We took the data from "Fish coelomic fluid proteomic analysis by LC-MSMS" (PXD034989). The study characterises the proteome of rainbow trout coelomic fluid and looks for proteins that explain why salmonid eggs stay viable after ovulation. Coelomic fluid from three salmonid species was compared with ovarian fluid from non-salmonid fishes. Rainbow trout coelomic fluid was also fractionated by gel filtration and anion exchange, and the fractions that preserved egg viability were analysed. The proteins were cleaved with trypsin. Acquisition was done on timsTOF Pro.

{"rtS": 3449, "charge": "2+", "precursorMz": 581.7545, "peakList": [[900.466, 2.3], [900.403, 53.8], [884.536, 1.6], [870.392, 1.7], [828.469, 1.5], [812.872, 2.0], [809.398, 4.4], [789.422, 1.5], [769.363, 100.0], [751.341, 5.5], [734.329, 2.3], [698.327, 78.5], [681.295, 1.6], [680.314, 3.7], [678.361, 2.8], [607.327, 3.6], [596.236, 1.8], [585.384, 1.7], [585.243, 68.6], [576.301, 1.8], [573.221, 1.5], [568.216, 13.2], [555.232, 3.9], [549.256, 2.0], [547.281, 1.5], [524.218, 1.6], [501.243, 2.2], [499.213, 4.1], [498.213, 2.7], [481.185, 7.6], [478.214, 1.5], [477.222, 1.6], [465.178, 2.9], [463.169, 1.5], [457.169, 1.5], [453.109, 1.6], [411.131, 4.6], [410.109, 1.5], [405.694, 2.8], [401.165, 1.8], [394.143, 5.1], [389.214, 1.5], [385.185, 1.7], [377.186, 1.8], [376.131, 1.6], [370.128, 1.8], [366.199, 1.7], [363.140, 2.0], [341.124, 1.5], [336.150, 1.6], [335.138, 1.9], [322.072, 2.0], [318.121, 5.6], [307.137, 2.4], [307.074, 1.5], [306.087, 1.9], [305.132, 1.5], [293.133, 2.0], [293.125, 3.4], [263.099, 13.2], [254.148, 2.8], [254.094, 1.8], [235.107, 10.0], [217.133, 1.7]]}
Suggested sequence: DFMALSYC(cam)R
P(correct): 99%
Mass error: -0.2 ppm; Matched intensity: 80%; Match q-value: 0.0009; Protein match: Complement C3 (LOC115177199, A0A674DTC4); Location: 1535-1543
Peaks accounted for: 235.107 = a2, 263.099 = b2, 293.125 = y4^2, 318.121 = y2-NH3, 376.131 = b3-H2O, 385.185 = y6^2, 394.143 = b3, 411.131 = internal-SYC(cam), 465.178 = b4, 481.185 = y3-NH3, 498.213 = y3, 524.218 = internal-LSYC(cam), 568.216 = y4-NH3, 585.243 = y4, 680.314 = y5-H2O, 681.295 = y5-NH3, 698.327 = y5, 769.363 = y6, 900.403 = y7